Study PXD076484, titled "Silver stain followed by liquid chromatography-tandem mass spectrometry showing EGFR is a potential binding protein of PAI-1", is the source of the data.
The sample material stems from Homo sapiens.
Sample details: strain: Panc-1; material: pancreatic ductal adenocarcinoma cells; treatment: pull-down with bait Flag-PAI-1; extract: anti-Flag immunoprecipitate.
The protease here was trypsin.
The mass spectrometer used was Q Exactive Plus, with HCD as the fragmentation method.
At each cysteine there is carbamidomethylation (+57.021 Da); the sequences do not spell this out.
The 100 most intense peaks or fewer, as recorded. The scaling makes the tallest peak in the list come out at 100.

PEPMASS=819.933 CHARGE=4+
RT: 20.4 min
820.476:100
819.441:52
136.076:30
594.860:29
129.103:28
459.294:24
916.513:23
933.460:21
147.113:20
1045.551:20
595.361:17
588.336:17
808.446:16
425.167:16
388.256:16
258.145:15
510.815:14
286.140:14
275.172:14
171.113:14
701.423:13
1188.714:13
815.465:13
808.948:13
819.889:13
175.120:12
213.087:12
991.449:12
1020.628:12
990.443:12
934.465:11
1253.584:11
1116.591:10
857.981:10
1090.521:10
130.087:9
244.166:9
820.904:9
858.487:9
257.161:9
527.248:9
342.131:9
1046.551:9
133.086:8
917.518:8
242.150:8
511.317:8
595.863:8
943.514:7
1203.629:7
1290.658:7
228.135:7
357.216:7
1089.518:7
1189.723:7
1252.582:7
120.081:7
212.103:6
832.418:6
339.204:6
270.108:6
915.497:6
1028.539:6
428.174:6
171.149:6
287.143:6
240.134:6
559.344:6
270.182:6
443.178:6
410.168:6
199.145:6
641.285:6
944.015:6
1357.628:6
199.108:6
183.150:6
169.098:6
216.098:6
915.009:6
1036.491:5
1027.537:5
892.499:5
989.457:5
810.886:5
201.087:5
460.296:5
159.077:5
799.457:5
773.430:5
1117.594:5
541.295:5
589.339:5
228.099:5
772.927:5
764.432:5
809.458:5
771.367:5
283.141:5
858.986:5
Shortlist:
1. KKPTPIQLNPAPDGSAVNGTSSAETNLEALQK (confidence 99%)
Molecular formula: C140H234N40O50; Monoisotopic mass: 3275.6997 Da; Bond coverage: 21 of 31; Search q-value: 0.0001; Protein: Dual specificity mitogen-activated protein kinase kinase 1 (MAP2K1, Q02750); Protein positions: 4-35; Measured neutral mass: 3275.703 Da; Residues the ladder does not order: P3-N9, P12-S15
Peaks accounted for: b2²⁺ = 129.10, y1-NH3 = 130.09, y1 = 147.11, internal SA = 159.08, internal PA = 169.10, internal AV = 171.11, internal PT = 199.11, internal AE = 201.09, internal NP = 212.10, internal PD = 213.09, internal TN = 216.10, internal LN = 228.14, internal IQ = 242.15, y2-H2O = 257.16, y2-NH3 = 258.15, internal PDG = 270.11, y2 = 275.17, internal NPA = 283.14, internal PIQ = 339.20, y3 = 388.26, y4 = 459.29, y4 M+1 = 460.30, b9²⁺ = 510.82, b9²⁺ M+1 = 511.32, internal PDGSAV = 527.25, b10²⁺ = 559.34, y5 = 588.34, y5 M+1 = 589.34, b11²⁺ = 594.86, b11²⁺ M+1 = 595.36, b11²⁺ M+2 = 595.86, y6 = 701.42, b15²⁺ = 772.93, b15²⁺ M+1 = 773.43, b16²⁺ = 808.45, b16²⁺ M+1 = 808.95, y7 = 815.47, b17²⁺ = 857.98, b17²⁺ M+1 = 858.49, b17²⁺ M+2 = 858.99, b18²⁺ = 915.01, y8 = 916.51, y8 M+1 = 917.52, b19²⁺ = 943.51, b19²⁺ M+1 = 944.02, b9 = 1020.63, y9-H2O = 1027.54, y9-H2O M+1 = 1028.54, y21-NH3²⁺ = 1036.49, y9 = 1045.55, y9 M+1 = 1046.55, y10 = 1116.59, y10 M+1 = 1117.59, b11 = 1188.71, b11 M+1 = 1189.72, y11 = 1203.63, y12 = 1290.66